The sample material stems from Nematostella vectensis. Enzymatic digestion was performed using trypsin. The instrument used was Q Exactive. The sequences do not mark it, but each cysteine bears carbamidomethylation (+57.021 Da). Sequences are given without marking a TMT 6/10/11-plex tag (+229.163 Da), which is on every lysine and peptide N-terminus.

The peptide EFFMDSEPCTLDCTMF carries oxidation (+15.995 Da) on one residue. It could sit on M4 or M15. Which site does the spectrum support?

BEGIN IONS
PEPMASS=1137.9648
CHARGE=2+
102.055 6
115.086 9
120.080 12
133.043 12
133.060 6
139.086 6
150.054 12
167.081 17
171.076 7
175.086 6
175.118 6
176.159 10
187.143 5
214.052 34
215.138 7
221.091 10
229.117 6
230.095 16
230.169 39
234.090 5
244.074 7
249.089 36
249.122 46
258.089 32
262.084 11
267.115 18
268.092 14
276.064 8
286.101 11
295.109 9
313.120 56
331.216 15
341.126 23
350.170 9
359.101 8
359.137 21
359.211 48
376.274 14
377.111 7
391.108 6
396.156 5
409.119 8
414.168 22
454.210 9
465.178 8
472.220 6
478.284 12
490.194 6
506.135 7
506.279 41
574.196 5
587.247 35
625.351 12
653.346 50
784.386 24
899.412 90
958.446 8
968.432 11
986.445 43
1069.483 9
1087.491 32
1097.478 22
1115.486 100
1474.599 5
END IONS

The peptide is EFFMDSEPCTLDCTM(+15.99)F, with the modification on M15. ion(s): y2 at 313.120, b5 at 899.412 and b7 at 1115.486 | fits: M15 | does not fit: M4.

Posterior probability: 99%
Fragment assignments: imm E at 102.055; imm F at 120.080; imm C(cam) at 133.043; internal TL-CO at 187.143; internal TL at 215.138; internal LD at 229.117; internal PC-CO at 230.095; cleaved tag at 230.169; internal CT-CO at 234.090; internal CT-H2O at 244.074; internal TM(+15.99) at 249.089; y2-CH4SO at 249.122; internal PC at 258.089; internal CT at 262.084; internal DC at 276.064; y2-H2O at 295.109; y2 at 313.120; a1 at 331.216; internal PCT-H2O at 341.126; y3-CH4SO at 350.170; internal DCT-H2O at 359.101; internal PCT at 359.137; b1 at 359.211; internal DCT at 377.111; internal CTM(+15.99)-H2O at 391.108; y3-H2O at 396.156; internal CTM(+15.99) at 409.119; y3 at 414.168; internal PCTL at 472.220; a2 at 478.284; internal CTLD at 490.194; b2 at 506.279; y4 at 574.196; internal PCTLD at 587.247; a3 at 625.351; b3 at 653.346; b4 at 784.386; b5 at 899.412; a6 at 958.446; b6-H2O at 968.432; b6 at 986.445; a7 at 1087.491; b7-H2O at 1097.478; b7 at 1115.486